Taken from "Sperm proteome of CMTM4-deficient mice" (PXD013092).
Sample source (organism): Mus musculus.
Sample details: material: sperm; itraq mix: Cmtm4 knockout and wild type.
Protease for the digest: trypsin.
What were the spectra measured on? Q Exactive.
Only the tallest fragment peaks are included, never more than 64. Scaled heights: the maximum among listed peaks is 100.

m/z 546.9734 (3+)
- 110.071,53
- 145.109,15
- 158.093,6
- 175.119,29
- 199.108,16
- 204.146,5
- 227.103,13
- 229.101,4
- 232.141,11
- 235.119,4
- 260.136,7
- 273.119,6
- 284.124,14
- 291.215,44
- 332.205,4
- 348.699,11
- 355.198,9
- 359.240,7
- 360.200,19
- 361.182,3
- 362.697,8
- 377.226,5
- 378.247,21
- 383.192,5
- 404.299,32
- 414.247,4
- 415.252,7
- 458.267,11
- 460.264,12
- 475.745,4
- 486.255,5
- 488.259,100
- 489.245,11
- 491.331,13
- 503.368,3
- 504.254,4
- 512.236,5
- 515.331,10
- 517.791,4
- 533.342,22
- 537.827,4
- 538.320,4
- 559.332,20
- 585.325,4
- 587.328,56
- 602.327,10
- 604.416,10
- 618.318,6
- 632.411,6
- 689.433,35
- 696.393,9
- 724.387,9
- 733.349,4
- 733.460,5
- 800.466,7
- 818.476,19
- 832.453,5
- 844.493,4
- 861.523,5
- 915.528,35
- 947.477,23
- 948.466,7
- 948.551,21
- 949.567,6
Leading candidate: [iTRAQ4plex]-SGAQVHPEGVELK[iTRAQ4plex] - 99%
Intensity explained: 69% | Backbone bonds with an ion: 11 of 12 | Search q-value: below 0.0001 | Source protein: Guanine nucleotide-exchange factor SEC12 (Preb, Q9WUQ2) | Organism: Mus musculus | Neutral mass: 1637.898 Da | Order not shown by the fragments: G2-A3
Assignments: imm H = 110.07, tag ion = 145.11, PE-CO internal = 199.11, a1 = 204.15, PE internal = 227.10, b1 = 232.14, HP internal = 235.12, PEG internal = 284.12, y1 = 291.22, a3 = 332.21, b3 = 360.20, b6++ = 362.70, PEGV internal = 383.19, y2 = 404.30, y7++ = 458.27, a4 = 460.26, b8++ = 475.75, b4 = 488.26, b9++ = 504.25, PEGVE internal = 512.24, y3-H2O = 515.33, y8-H2O++ = 517.79, y3 = 533.34, a5 = 559.33, b5 = 587.33, y4 = 632.41, y5 = 689.43, a6 = 696.39, b6 = 724.39, y6-H2O = 800.47, y6 = 818.48, y7 = 915.53